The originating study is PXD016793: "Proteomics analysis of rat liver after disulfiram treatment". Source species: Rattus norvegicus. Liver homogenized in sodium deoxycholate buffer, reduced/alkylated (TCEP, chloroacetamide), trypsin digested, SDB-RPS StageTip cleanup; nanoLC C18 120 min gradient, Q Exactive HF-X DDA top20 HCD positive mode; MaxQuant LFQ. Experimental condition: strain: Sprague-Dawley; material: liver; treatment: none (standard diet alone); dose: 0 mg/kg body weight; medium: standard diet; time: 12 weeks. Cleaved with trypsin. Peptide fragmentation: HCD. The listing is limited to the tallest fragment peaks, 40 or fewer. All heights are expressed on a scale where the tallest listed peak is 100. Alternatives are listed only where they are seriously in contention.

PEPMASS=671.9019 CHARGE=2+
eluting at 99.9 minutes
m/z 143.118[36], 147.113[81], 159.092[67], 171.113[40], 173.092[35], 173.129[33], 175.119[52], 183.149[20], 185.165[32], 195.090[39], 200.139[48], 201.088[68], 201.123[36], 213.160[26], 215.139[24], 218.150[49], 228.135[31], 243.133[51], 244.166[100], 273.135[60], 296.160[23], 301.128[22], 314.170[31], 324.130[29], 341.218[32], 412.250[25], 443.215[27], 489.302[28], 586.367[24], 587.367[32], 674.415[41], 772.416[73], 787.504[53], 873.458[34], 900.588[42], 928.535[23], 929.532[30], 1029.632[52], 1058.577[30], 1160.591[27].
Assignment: EALELLK[+57.0215]SAIAK 90%
Modifications: carbamidomethylation on K7 | Chemical formula: C60H107N15O19 | Mass error: +1.8 ppm | Backbone bonds with an ion: 8 of 11 | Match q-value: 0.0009 | Neutral mass: 1341.789 Da | Order not shown by the fragments: E1-A2, S8-I10
Labelled peaks: 147.113 -> y1, 201.088 -> b2, 787.504 -> y7, 1029.632 -> y9, 218.150 -> y2, 200.139 -> y2-H2O, 900.588 -> y8, 674.415 -> y6, 201.123 -> y2-NH3, 173.092 -> a2, 314.170 -> b3, 489.302 -> y5, 443.215 -> b4, 296.160 -> b3-H2O